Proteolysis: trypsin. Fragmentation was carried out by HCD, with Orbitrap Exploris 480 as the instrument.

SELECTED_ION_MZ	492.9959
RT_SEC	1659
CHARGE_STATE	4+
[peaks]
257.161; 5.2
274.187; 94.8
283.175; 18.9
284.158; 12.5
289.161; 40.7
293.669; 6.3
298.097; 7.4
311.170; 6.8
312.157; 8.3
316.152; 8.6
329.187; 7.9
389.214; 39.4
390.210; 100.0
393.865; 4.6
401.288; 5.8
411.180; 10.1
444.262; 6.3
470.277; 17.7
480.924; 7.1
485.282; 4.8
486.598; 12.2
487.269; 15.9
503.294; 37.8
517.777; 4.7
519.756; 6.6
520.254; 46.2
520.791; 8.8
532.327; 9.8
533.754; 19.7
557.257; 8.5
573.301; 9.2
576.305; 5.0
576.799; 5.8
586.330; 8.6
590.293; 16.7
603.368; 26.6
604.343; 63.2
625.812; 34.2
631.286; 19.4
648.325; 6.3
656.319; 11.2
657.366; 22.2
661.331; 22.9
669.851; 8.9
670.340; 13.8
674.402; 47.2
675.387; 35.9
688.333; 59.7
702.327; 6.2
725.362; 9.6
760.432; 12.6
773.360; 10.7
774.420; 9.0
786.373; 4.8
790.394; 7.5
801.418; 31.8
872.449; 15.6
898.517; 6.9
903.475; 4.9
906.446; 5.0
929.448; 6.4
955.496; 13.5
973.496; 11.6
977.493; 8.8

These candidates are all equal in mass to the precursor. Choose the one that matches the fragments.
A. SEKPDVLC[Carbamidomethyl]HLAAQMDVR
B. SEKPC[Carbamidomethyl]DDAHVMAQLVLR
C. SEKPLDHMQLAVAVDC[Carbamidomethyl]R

Answer A: SEKPDVLC[Carbamidomethyl]HLAAQMDVR. Matched b and y ions per candidate: 14 for A, 0 for B and 7 for C.

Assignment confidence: near certain, 99%
Matched peaks: 274.187 [y(2)], 520.254 [y(4)], 389.214 [y(3)], 625.812 [b(11)++], 661.331 [b(12)++], 533.754 [b(9)++], 631.286 [y(5)-NH3], 590.293 [b(10)++], 656.319 [b(6)], 773.360 [y(7)-NH3], 411.180 [LC[Carbamidomethyl]H internal], 725.362 [b(13)++], 316.152 [y(5)-NH3++], 557.257 [b(5)], 312.157 [PDV internal], 790.394 [y(7)], 929.448 [b(8)], 702.327 [y(6)-NH3], 257.161 [y(2)-NH3], 903.475 [y(8)], 393.865 [b(10)+++]
Probably co-isolated: KAMLEDIATLTGGR [z=3] - 289.161 [y(3)], 390.210 [y(4)], 444.262 [b(4)], 503.294 [y(5)], 604.343 [y(6)], 688.333 [b(6)], 801.418 [b(7)], 872.449 [b(8)], 973.496 [b(9)]